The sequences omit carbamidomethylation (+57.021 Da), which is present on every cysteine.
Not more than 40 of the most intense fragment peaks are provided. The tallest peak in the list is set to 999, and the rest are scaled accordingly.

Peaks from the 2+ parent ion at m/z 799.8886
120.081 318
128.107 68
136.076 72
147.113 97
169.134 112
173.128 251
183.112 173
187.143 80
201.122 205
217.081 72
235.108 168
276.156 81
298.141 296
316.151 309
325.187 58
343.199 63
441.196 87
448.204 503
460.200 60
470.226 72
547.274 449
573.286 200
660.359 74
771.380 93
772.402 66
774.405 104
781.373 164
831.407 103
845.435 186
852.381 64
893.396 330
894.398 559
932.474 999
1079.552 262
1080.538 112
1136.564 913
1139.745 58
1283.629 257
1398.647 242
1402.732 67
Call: VTDFGFSANIVGDEK
Confidence: confident
Other possibilities: n/a
Theoretical neutral mass: 1597.7624 Da
Precursor mass error: +0.2 ppm
Intensity explained: 71%
Bond coverage: 12 of 14
Source protein: non-specific serine/threonine protein kinase (LOC113505822, A0A7E5WUE4)
Protein positions: 358-372
Precursor neutral mass: 1597.763 Da
What each peak is: immonium F 120.081, y1 147.113, a2 173.128, b2-H2O 183.112, b2 201.122, TD internal 217.081, FS internal 235.108, y2 276.156, b3-H2O 298.141, b3 316.151, y4 448.204, y5 547.274, y6 660.359, y7 774.405, y8 845.435, y9 932.474, y10 1079.552, y11 1136.564, y12 1283.629, y13 1398.647

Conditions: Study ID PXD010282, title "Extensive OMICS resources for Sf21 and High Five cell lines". Organisms in this study: Spodoptera frugiperda and Trichoplusia ni. Sample conditions: strain: High Five; material: cells; extract: tryptic peptides, high pH reversed-phase prefractionated; method: MaxQuant Andromeda peak list, HCD FTMS. Protease: trypsin. The software merged each recognised isotope cluster into one peak at charge 1.